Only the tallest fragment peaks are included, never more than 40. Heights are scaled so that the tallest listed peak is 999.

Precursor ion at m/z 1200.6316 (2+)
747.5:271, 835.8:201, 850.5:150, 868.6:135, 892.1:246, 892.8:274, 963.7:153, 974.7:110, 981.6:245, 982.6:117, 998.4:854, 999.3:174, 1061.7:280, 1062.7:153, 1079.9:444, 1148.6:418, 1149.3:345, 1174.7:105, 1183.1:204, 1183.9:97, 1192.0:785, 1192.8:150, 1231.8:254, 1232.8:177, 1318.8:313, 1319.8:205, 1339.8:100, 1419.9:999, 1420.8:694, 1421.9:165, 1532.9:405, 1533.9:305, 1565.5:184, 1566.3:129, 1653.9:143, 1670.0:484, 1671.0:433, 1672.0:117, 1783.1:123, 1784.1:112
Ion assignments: 747.5 (y7), 974.7 (y9 +NI), 1061.7 (y10 +S), 1174.7 (y11 +L), 1231.8 (y12 +G), 1318.8 (y13 +S), 1419.9 (y14 +T), 1532.9 (y15 +I), 1670.0 (y16 +H), 835.8 (y16(2+)), 1783.1 (y17 +I), 892.1 (y17(2+)), 998.4 (y19(2+) +PD), 1079.9 (y20(2+) +Y), 868.6 (b7), 981.6 (b8 +I), 1339.8 (b12), 1653.9 (b15 +SNI), 850.5 (b7-18), 963.7 (b8-18), 1192.0 (parent-18(2+)), 982.6 (b8 isotope), 1062.7 (y10 isotope), 1232.8 (y12 isotope), 1319.8 (y13 isotope), 1420.8 (y14 isotope), 1533.9 (y15 isotope), 1671.0 (y16 isotope), 1784.1 (y17 isotope)
Possible sequences: {"EIYPDIHITSGLSNISFGLPAR": "99%"}
PTMs: none
Formula: C109H170N28O33
Calculated mass: 2399.2485 Da
Intensity explained: 80%
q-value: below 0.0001
Species: Eubacterium limosum
Neutral mass: 2399.249 Da
Residues the ladder does not order: E1-I2, P4-D5, N14-I15, S16-R22

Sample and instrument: This one is from Eubacterium limosum. Sample conditions: strain: ATCC 8486; material: cells; medium: defined medium with 50 mM proline betaine; treatment: growth substrate proline betaine. Protease for the digest: trypsin. Note that the instrument was Orbitrap Fusion. MS2 resolution: low (0.5 m/z tolerance).